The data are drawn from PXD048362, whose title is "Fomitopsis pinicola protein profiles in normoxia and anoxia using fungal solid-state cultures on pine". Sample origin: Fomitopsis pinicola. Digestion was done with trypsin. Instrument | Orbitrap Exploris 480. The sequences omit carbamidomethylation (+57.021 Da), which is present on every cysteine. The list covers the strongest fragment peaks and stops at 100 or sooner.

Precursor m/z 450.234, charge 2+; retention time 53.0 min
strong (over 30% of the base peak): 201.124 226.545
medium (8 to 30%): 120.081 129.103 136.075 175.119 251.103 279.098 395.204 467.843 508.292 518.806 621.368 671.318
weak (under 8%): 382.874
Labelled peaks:
ion	m/z
a2	251.103
y4	508.292
immonium Y	136.075
y5	621.368
b2	279.098
y1	175.119
y3	395.204
Candidate: DYLLYGR 99%
Formula: C42H62N10O12; Calculated mass: 898.4549 Da; Precursor neutral mass: 898.453 Da; Residues whose order the peaks leave open: D1-Y2, Y5-G6